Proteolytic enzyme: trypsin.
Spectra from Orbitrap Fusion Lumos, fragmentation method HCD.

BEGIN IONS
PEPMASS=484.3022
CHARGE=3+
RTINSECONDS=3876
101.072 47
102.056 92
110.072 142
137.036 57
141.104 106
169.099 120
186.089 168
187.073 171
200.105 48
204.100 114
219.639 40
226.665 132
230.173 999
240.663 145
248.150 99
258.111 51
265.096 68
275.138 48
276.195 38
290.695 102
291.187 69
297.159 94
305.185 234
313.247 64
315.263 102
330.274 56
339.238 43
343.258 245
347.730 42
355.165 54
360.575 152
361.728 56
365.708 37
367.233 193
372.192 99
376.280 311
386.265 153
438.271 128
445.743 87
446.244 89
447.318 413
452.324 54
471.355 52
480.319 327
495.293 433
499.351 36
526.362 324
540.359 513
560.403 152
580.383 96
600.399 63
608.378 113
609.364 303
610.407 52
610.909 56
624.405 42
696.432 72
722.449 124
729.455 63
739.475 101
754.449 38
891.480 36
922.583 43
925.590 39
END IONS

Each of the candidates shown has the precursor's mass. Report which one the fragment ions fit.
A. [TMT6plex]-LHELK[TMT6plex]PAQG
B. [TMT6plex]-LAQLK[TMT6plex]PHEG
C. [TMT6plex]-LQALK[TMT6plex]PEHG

Option A, [TMT6plex]-LHELK[TMT6plex]PAQG. For the b and y ions, the match counts are 13 for A, 1 for B and 1 for C.

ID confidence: 99%
Assigned peaks:
  101.072 Q immonium
  102.056 E immonium
  110.072 H immonium
  186.089 y2-H2O
  187.073 y2-NH3
  204.100 y2
  230.173 whole tag
  240.663 b2²⁺
  258.111 y3-NH3
  275.138 y3
  297.159 PAQ internal
  305.185 b3²⁺
  315.263 a1
  343.258 b1
  355.165 y4-NH3
  361.728 b4²⁺
  372.192 y4
  452.324 a2
  480.319 b2
  526.362 K[TMT6plex]PA internal
  540.359 b5²⁺
  600.399 ELK[TMT6plex] internal
  609.364 b3
  624.405 b7²⁺
  722.449 b4
  729.455 y5